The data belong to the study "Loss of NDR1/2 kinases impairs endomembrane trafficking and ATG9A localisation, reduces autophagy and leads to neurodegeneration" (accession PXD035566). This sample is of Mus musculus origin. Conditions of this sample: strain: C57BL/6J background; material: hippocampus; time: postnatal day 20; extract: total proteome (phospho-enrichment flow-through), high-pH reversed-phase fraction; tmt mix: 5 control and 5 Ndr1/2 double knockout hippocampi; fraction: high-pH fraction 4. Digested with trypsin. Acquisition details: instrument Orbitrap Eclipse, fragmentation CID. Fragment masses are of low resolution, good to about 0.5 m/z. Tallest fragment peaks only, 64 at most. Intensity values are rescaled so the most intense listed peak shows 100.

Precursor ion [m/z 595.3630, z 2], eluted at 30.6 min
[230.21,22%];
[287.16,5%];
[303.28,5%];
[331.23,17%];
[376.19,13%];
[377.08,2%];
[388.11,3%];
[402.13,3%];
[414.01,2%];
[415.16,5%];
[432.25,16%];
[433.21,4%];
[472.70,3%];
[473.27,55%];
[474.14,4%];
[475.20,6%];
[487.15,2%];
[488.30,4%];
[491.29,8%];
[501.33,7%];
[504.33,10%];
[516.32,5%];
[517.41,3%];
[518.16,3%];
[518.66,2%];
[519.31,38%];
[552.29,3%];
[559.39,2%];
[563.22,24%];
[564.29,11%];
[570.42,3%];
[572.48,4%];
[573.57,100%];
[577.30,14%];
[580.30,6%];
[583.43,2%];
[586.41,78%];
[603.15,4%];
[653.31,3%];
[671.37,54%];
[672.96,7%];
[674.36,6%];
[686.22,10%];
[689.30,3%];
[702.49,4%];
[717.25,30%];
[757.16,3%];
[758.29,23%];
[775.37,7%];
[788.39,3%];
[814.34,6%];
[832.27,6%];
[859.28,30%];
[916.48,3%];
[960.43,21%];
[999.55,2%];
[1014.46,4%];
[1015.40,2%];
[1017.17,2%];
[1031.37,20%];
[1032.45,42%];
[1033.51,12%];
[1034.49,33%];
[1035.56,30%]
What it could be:
1) [TMT6plex]-TTSPTPK[TMT6plex], 90%
Modified residues: a TMT 6/10/11-plex tag on the N-terminus and a TMT 6/10/11-plex tag on K7
Molecular formula: C47[13C]8H94N10[15N]2O16
Error: -0.5 ppm
Cleavages seen: 5 of 6
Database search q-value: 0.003
Species: Mus musculus
Measured neutral mass: 1188.711 Da
Stretches of unproven order: P4-T5
Fragment assignments: a1 at 303.28; b1 at 331.23; y1 at 376.19; y1 13C at 377.08; b2 at 432.25; b2 13C at 433.21; y2 at 473.27; y2 13C at 474.14; a3 at 491.29; b3-H2O at 501.33; b3 at 519.31; precursor-H2O++ at 586.41; y4-H2O at 653.31; y4 at 671.37; b5 at 717.25; y5 at 758.29; b6 at 814.34; y6 at 859.28